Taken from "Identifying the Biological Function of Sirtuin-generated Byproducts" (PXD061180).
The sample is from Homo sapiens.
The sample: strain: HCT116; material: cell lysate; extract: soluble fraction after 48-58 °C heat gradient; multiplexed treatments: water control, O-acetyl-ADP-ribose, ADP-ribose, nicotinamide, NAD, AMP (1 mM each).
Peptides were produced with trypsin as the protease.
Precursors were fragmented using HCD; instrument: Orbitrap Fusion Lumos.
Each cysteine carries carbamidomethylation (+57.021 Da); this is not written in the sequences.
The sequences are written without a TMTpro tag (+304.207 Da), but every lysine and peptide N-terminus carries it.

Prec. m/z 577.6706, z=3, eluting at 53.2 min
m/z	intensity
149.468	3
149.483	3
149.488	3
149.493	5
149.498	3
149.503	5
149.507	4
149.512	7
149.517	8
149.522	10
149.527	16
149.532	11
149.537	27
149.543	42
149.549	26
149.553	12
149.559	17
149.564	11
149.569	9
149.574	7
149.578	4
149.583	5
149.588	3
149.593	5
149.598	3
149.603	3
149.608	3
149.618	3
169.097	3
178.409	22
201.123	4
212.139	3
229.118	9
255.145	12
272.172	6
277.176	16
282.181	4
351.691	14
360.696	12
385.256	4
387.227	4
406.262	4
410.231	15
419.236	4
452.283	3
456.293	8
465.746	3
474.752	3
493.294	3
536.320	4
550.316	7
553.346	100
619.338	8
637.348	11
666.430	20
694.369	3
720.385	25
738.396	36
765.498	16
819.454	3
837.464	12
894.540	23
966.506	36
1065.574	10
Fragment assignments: 553.346 y(5), 738.396 b(5), 966.506 b(7), 720.385 b(5)-18, 894.540 y(8), 666.430 y(6), 765.498 y(7), 277.176 y(5)^2, 837.464 b(6), 255.145 y(2)-17, 637.348 b(4), 1065.574 b(8), 229.118 internal VE, 456.293 y(4), 619.338 b(4)-18, 550.316 b(3), 272.172 y(2), 282.181 internal IPA, 536.320 y(5)-17, 406.262 b(1), 201.123 internal TV, 385.256 y(3), 169.097 internal PA, 493.294 b(2), 819.454 b(6)-18
Top hit: TSGSTVEVIPALPR
Estimated probability: 99%
Also possible: none in contention
Modifications: only the fixed ones; Explained intensity: 53%; Cleavages seen: 12 of 13; Protein match: Trafficking protein particle complex subunit 9 (TRAPPC9, Q96Q05); Location: 683-696; Precursor neutral mass: 1729.990 Da; Order not fixed by the main ion series: P13-R14